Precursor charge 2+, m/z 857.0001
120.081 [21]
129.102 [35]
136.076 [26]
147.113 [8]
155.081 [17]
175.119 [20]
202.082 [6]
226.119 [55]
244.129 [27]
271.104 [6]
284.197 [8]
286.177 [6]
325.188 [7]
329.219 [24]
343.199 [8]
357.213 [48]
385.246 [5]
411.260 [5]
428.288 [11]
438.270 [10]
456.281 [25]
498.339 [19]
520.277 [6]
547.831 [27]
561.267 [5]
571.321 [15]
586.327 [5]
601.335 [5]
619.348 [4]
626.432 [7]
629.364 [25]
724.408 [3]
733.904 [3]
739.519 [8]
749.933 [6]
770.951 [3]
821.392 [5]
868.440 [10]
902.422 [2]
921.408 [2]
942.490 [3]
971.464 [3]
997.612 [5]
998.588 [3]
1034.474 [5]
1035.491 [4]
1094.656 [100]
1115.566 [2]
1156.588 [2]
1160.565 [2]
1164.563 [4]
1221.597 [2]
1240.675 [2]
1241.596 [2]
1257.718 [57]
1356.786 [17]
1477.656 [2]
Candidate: ATALVYPEELKPILR
Estimated confidence: high
Mass error: -0.9 ppm; Explained intensity: 74%; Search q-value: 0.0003; Measured neutral mass: 1711.986 Da; Residues whose order the peaks leave open: A1-T2, P12-L14
Peak annotations: 136.076: immonium Y, 155.081: b2-H2O, 175.119: y1, 226.119: b3-H2O, 244.129: b3, 284.197: internal ALV, 286.177: internal TAL, 329.219: a4, 357.213: b4, 385.246: internal TALV, 428.288: a5, 438.270: b5-H2O, 456.281: b5, 498.339: y4, 547.831: y9^2, 601.335: b6-H2O, 619.348: b6, 626.432: y5, 629.364: y10^2, 739.519: y6, 770.951: y13^2, 997.612: y8, 1094.656: y9, 1257.718: y10, 1356.786: y11

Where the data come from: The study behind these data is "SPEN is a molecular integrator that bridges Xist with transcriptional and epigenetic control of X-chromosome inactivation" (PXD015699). Derived from Mus musculus. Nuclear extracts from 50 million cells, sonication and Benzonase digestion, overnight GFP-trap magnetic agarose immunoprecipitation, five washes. Sample conditions: material: nuclear extract; extract: GFP-trap immunoprecipitate. The digest was prepared with trypsin. Which instrument and fragmentation? Q Exactive HF-X and HCD.